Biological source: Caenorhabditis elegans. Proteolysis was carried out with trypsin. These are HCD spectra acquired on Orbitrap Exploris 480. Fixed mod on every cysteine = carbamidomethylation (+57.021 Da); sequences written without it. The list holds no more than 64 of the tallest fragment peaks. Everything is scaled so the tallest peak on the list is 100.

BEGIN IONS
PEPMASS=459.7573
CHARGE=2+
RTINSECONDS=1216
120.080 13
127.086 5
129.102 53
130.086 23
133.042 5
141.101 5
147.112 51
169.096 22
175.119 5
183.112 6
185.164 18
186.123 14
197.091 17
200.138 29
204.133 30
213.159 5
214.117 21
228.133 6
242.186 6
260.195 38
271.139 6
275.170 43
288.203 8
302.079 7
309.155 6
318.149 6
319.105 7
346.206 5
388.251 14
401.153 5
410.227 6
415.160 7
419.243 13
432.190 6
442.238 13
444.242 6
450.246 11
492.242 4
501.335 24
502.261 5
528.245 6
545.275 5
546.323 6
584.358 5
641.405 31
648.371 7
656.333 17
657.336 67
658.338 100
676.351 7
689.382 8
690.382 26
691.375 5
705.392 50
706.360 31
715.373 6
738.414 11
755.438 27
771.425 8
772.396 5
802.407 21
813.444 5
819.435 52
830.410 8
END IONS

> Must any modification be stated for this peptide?
Yes. Modification entry: oxidation on M4.

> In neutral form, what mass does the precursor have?
Applying (m/z − 1.00728) × 2 yields 917.500 Da.

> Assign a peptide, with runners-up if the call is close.
VNGM[Oxidation]LLAGK
Confidence: very strong, 99%

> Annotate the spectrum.
  129.102 y1-18
  130.086 y1-17
  147.112 y1
  186.123 a2
  197.091 b2-17
  204.133 y2
  214.117 b2
  271.139 b3
  275.170 y3
  318.149 internal-GM[Oxidation]L
  319.105 internal-NGM[Oxidation]
  388.251 y4
  432.190 internal-NGM[Oxidation]L
  501.335 y5
  648.371 y6
  705.392 y7
  715.373 b7
  755.438 y8-64
  772.396 b8
  802.407 y8-17
  819.435 y8

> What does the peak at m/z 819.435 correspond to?
It is y8 at m/z 819.435: the last 8 residues (NGMLLAGK), charge 1+.

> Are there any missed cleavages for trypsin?
No.

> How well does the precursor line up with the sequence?
Referenced to the computed m/z of 459.7575, the error is -0.4 ppm.